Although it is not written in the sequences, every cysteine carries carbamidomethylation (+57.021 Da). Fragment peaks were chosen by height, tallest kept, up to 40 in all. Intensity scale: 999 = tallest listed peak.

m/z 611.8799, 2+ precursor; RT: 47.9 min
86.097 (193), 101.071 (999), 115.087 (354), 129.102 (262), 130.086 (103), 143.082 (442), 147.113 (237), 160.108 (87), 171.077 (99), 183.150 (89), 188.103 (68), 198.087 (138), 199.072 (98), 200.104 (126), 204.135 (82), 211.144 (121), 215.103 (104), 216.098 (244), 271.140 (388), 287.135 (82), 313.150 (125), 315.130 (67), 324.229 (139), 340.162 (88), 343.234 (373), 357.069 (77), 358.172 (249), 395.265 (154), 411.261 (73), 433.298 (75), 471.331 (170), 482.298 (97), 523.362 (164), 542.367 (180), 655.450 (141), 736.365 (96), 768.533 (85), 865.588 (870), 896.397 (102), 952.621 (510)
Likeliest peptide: AAQSPLLAKPVK
Assignment confidence: 0.99
Mods: none
Calculated mass: 1221.7445 Da
Precursor mass error: +0.6 ppm
Bonds covered: 9 of 11
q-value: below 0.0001
Organism: Leishmania tarentolae
What each peak is: 147.113 y1, 343.234 y3, 471.331 y4, 542.367 y5, 655.450 y6, 768.533 y7, 865.588 y8, 433.298 y8^2, 952.621 y9, 143.082 b2, 271.140 b3, 358.172 b4, 129.102 y1-18, 130.086 y1-17, 340.162 b4-18, 115.087 a2, 183.150 int PL-28, 188.103 int QS-28, 198.087 int QS-18, 200.104 int AQ, 211.144 int PL, 216.098 int QS, 287.135 int AQS, 313.150 int QSP, 324.229 int PLL, 395.265 int PLLA, 411.261 int SPLL, 523.362 int PLLAK, 86.097 imm. L/I, 101.071 imm. Q

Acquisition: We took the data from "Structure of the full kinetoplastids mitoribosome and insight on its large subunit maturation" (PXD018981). Species listed for the study: Leishmania tarentolae and Trypanosoma cruzi cruzi. The peptides come from proteins digested with trypsin. Tandem mass spectra were obtained on Q Exactive by means of HCD fragmentation.